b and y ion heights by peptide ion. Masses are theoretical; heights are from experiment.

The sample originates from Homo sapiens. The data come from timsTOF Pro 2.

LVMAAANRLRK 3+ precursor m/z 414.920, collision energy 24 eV
414.762 52 y7++
415.237 53 b4+
450.280 49 y8++
486.274 32 b5+
515.801 100 y9++
565.335 50 y10++
757.479 24 y6+

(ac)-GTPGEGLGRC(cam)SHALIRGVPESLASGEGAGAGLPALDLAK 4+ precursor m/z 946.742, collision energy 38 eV
364.221 49 y7++
446.261 33 y4+
577.332 50 y13++
641.854 43 y14++
727.435 61 y7+
840.519 28 y8+
897.540 100 y9+
930.979 35 b18++
968.578 41 y10+
1025.599 47 y11+
1087.542 34 b21++
1096.636 19 y12+
1144.084 17 b22++
1153.658 19 y13+
1179.603 33 b23++
1223.119 25 b24++
1267.203 26 y27++
1316.151 25 b26++
1344.661 21 b27++
1380.180 31 b28++
1408.691 8 b29++

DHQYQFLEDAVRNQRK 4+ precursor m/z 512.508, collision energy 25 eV
253.093 11 b2+
336.640 7 b5++
351.212 7 y5++
381.152 8 b3+
400.746 6 y6++
410.175 3 b6++
436.265 19 y7++
493.778 21 y8++
544.215 21 b4+
545.315 5 y4+
558.299 100 y9++
614.841 41 y10++
672.274 32 b5+
688.376 25 y11++
752.405 7 y12++
800.485 4 y6+
819.342 14 b6+
932.426 6 b7+
1176.496 3 b9+

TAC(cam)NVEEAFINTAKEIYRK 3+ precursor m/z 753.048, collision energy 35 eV
333.123 59 b3+
447.166 50 b4+
466.277 45 y3+
504.795 41 y8++
546.234 47 b5+
561.817 69 y9++
675.277 38 b6+
691.893 45 y11++
708.404 26 y5+
727.412 86 y12++
791.933 34 y13++
836.499 5 y6+
856.454 100 y14++
875.356 27 b8+
905.989 52 y15++
907.536 10 y7+
963.010 91 y16++
1043.025 98 y17++
1078.544 33 y18++
1122.627 25 y9+
1235.711 11 y10+
1453.816 12 y12+

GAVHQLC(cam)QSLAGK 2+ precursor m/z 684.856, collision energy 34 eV
275.171 56 y3+
365.193 63 b4+
388.255 39 y4+
475.287 71 y5+
493.252 39 b5+
603.346 100 y6+
606.336 77 b6+
763.377 44 y7+
766.366 42 b7+
876.461 47 y8+
894.425 14 b8+
981.457 23 b9+
1004.519 49 y9+
1094.541 41 b10+
1141.578 29 y10+
1165.578 21 b11+

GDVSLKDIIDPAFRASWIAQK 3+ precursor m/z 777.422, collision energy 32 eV
346.208 74 y3+
600.335 59 b6+
637.854 100 y11++
715.362 34 b7+
732.404 52 y6+
865.965 56 y15++
959.542 7 y8+
986.554 53 y17++
993.028 79 b18++
1028.547 95 b19++
1030.070 84 y18++
1056.557 28 b10+
1137.118 71 y20++
1177.648 36 y10+
1274.700 46 y11+
1502.811 44 y13+